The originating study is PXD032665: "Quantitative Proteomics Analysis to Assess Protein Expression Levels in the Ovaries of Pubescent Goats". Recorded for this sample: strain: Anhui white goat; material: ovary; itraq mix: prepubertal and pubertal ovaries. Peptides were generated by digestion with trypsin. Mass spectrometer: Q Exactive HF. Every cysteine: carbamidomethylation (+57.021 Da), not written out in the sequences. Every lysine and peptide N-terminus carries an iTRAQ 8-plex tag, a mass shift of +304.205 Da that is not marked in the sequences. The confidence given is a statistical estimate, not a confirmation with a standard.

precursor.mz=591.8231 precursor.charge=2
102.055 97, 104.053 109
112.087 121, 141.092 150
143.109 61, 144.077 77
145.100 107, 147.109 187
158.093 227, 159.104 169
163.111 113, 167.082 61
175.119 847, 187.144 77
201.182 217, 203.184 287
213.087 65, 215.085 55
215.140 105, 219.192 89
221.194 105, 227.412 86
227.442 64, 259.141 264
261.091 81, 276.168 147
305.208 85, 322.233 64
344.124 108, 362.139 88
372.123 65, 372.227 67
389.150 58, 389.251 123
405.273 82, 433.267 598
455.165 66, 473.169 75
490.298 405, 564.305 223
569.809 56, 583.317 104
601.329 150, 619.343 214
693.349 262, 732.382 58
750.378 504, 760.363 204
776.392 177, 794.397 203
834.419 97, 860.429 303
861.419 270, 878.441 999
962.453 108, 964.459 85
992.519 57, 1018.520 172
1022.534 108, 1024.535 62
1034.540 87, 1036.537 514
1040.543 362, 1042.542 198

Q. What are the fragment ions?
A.
175.119  y1
433.267  b1
750.378  y6
490.298  y4
259.141  y2-NH3
693.349  b3
158.093  y1-NH3
564.305  b2
619.343  y5
794.397  b4
776.392  b4-H2O
601.329  y5-H2O
276.168  y2
389.251  y3
112.087  immonium R-NH3
104.053  immonium M
344.124  int MET-H2O
215.140  int TL
583.317  prec-NH3²⁺
102.055  immonium E
362.139  int MET
405.273  a1
261.091  int ME
187.144  int TL-CO
372.227  y3-NH3
732.382  y6-H2O

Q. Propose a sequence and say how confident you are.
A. QMETLTR (99%)

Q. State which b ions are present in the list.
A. b1, b2, b3 and b4.

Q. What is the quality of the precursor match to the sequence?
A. Using the theoretical m/z of 591.8263, one obtains an error of -5.5 ppm.